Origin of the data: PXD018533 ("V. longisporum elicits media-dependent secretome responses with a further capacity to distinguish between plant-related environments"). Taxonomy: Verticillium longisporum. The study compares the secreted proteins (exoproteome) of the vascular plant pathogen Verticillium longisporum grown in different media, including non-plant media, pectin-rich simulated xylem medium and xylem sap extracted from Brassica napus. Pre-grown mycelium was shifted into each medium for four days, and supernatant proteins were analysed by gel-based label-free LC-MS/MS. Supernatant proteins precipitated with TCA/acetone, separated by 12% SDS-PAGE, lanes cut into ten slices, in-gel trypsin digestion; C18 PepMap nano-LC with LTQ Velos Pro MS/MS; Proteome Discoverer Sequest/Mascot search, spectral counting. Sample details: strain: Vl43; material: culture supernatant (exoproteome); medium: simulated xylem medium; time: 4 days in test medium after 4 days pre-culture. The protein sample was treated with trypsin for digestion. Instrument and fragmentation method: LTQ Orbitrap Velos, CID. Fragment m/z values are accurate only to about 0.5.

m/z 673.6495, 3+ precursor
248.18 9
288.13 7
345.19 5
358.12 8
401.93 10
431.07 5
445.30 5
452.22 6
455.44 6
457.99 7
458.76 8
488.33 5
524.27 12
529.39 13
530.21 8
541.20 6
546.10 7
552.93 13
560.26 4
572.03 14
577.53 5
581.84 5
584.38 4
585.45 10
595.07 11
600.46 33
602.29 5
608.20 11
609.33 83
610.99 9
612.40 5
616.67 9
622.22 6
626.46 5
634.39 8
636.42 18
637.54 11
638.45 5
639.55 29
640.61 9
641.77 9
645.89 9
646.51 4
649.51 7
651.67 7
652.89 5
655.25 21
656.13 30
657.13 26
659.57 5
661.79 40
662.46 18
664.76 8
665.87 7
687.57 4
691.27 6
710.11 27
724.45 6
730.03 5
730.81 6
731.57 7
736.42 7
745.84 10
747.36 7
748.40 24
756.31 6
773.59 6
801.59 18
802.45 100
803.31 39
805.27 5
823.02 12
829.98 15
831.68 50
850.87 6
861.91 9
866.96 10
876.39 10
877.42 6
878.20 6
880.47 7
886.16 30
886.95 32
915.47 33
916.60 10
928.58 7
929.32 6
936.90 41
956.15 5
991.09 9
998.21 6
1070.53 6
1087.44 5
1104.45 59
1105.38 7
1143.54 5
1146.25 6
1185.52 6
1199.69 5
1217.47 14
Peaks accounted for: 248.18 = y2 | 524.27 = y4 | 639.55 = y5 | 802.45 = y6 | 401.93 = y6++ | 915.47 = y7 | 1143.54 = y9 | 608.20 = y10++ | 636.42 = y11++ | 710.11 = y12++ | 745.84 = y13++ | 831.68 = y15++ | 866.96 = y16++ | 358.12 = b4 | 805.27 = b9 | 876.39 = b10 | 1104.45 = b12 | 552.93 = b12++ | 1217.47 = b13 | 609.33 = b13++ | 829.98 = b16++ | 886.16 = b17++ | 936.90 = b18++ | 600.46 = b13-H2O++ | 748.40 = b8 or b15++ | 640.61 = y5 iso1 | 803.31 = y6 iso1 | 916.60 = y7 iso1 | 1105.38 = b12 iso1
First choice: GDNAGDAFGADLLYDYLTK
Confidence in the match: 0.99
Mods: none; Formula: C90H131N21O32; Monoisotopic mass: 2017.9269 Da; Precursor error: -0.1 ppm; Backbone bonds with an ion: 14 of 18; Observed mass: 2017.927 Da; Order taken from the database: G1-N3, G5-D6, D11-L12